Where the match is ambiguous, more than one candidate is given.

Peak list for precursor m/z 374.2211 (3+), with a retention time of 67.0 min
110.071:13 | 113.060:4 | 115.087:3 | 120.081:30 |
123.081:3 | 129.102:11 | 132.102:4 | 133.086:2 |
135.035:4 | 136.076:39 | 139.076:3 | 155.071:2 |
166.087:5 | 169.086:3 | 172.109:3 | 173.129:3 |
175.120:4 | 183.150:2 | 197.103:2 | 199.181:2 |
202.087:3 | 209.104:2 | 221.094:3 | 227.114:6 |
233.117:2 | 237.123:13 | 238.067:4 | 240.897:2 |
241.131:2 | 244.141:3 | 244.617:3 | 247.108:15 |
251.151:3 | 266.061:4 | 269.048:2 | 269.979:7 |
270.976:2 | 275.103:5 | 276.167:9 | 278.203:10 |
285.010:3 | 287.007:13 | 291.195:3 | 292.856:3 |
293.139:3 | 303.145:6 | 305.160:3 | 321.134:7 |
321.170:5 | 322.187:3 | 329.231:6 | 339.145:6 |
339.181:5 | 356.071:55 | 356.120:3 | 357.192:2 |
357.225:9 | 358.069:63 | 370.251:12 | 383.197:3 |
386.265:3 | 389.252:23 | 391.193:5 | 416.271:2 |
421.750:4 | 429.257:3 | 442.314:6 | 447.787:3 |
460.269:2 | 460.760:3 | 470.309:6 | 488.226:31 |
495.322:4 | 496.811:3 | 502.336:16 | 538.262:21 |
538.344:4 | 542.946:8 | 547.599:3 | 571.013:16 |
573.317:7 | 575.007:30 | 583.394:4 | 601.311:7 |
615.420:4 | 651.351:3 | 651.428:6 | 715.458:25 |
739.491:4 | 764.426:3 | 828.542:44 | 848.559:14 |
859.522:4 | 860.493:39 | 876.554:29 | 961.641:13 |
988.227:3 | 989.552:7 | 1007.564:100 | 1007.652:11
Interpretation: LSRLLSERF, confident
Calculated mass: 1119.6400 Da | Error: +1.3 ppm | Bond coverage: 6 of 8 | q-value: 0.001 | Order not shown by the fragments: S2-R3, S6-E7
Peaks accounted for: 1007.564 [y(8)], 120.081 [immonium F], 538.262 [y(4)], 357.225 [b(3)], 989.552 [y(8)-H2O], 442.314 [a(4)], 470.309 [b(4)], 329.231 [a(3)], 166.087 [y(1)], 583.394 [b(5)], 764.426 [y(6)], 173.129 [a(2)], 322.187 [y(2)], 651.351 [y(5)], 305.160 [y(2)-NH3]
Likely interfering peptide: RSIILRHLL/3 at m/z 374.25, with 132.102 [y(1)], 244.141 [b(2)], 538.344 [y(4)], 651.428 [y(5)], 739.491 [b(6)], 876.554 [b(7)]

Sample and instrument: Derived from Homo sapiens. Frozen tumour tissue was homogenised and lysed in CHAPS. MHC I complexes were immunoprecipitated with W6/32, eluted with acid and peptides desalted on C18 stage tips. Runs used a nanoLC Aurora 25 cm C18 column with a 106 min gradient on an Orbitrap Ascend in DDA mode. Sample details: material: primary tumor tissue (colon); clinical group: colorectal adenocarcinoma; extract: HLA class I peptides (W6/32 immunoprecipitation). The peptides were not produced by a protease digestion step. Instrument for these spectra: Orbitrap Ascend.